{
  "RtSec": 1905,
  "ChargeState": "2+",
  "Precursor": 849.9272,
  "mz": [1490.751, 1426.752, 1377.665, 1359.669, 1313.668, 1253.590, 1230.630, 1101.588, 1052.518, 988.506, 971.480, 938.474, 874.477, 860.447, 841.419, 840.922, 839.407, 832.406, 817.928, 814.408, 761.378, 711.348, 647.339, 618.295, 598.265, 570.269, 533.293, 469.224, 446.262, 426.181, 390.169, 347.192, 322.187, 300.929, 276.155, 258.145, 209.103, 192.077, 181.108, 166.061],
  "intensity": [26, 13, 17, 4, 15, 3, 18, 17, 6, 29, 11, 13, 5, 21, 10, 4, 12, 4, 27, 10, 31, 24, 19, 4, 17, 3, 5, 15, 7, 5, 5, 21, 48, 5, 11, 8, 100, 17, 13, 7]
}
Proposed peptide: AHLM[Oxidation]EIQVNGGSVAEK (high)
Precursor error: -0.5 ppm
Matched intensity: 93%
Bonds covered: 13 of 15
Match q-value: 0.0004
Measured neutral mass: 1697.840 Da
Order not shown by the fragments: E15-K16
Fragment annotation:
- 209.103: b2
- 322.187: b3
- 761.378: y8
- 988.506: y10
- 817.928: p-CH4SO++
- 1490.751: y14
- 711.348: b6
- 347.192: y3
- 860.447: y9
- 647.339: y7
- 1230.630: y12
- 1377.665: y13
- 1101.588: y11
- 598.265: b5
- 469.224: b4
- 1313.668: y13-CH4SO
- 938.474: b8
- 181.108: a2
- 1426.752: y14-CH4SO
- 839.407: b7
- 971.480: y10-NH3
- 276.155: y2
- 841.419: p-NH3++
- 814.408: y15++
- 258.145: y2-H2O
- 446.262: y4
- 1052.518: b9
- 390.169: internal LM[Oxidation]E
- 874.477: b8-CH4SO
- 533.293: y5
- 840.922: p-H2O++
- 618.295: b12-H2O++
- 570.269: a5
- 1253.590: b12

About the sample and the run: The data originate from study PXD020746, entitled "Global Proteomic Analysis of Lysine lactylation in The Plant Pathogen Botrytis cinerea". Mycelia grown in YEPD, lysed in urea buffer, TCA/acetone precipitated, trypsin digested, high-pH reverse-phase fractionated, anti-lactyllysine immunoaffinity enriched; nanoLC C18 reversed-phase, Q Exactive Orbitrap data-dependent MS/MS. Sample details: organism: Botrytis cinerea; strain: B05.10; material: mycelium; genotype: wild type; medium: YEPD; extract: anti-lactyllysine enriched tryptic peptides. Peptides were produced with trypsin as the protease. MS/MS on Q Exactive HF, fragmentation by HCD.